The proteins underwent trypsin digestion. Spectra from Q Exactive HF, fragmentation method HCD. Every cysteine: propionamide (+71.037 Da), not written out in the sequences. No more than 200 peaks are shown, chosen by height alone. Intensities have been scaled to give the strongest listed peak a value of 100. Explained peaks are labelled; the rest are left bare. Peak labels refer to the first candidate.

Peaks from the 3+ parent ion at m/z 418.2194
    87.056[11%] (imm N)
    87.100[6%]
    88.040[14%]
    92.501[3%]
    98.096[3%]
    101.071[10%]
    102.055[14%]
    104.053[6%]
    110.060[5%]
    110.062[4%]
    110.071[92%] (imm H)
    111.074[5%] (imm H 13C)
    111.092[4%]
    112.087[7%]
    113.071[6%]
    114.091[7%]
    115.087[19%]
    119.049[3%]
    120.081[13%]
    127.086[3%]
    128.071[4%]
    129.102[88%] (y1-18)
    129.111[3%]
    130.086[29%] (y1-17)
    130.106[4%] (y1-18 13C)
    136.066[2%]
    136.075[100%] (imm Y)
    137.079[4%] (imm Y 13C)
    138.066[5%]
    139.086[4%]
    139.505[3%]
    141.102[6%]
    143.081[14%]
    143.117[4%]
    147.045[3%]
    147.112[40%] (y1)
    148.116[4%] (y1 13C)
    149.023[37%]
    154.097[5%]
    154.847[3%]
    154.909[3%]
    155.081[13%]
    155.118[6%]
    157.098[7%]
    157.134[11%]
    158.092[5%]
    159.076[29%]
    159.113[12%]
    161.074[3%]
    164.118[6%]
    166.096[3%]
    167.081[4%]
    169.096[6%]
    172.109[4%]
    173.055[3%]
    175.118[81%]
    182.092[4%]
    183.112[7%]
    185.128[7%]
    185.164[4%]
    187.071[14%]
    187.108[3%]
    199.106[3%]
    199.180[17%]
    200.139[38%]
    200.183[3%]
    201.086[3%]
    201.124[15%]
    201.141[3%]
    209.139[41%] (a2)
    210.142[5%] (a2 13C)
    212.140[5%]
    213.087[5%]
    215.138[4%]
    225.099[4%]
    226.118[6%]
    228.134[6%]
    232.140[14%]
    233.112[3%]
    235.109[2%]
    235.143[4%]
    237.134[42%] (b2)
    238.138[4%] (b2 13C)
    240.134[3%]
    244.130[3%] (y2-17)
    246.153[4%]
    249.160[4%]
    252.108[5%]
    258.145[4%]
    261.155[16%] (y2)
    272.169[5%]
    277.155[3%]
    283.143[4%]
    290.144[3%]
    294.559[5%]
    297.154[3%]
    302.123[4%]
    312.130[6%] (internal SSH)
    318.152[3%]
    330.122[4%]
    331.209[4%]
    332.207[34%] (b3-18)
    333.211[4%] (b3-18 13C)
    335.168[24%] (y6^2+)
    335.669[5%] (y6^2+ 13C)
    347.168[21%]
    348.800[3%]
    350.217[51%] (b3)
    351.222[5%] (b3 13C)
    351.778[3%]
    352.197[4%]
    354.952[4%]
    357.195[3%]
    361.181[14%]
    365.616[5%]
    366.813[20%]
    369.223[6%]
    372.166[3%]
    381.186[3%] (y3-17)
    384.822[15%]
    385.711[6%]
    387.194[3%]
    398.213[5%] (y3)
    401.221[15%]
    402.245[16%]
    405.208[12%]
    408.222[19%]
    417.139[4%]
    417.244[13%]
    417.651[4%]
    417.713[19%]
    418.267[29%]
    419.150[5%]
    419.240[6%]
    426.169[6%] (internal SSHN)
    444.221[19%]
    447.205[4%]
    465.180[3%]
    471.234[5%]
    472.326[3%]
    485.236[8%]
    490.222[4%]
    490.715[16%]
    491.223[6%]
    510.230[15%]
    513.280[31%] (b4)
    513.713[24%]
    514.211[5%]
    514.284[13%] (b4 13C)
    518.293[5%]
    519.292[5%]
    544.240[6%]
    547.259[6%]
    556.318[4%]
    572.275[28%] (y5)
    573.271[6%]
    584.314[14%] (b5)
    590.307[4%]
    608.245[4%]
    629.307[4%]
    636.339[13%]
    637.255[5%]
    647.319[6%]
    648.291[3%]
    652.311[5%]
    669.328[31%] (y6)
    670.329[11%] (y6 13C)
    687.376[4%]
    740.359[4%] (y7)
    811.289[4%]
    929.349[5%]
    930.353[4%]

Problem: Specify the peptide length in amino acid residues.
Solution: 11 residues in total.

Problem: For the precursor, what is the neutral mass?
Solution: From (m/z − 1.00728) × 3 we get 1251.636 Da.

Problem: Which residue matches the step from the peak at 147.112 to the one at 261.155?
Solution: The difference is 114.043, which corresponds to asparagine (N), residue mass 114.043.

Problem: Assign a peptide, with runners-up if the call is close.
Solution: HVIYAPSSHNK - 0.99

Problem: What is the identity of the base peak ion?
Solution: You are looking at imm Y at m/z 136.075, which corresponds to the immonium ion of tyrosine.

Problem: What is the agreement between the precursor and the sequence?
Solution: Error in ppm: +0.3 (calculated m/z 418.2193).

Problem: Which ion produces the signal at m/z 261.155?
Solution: mz=261.155; ion=y2; description=the last 2 residues (NK), charge 1+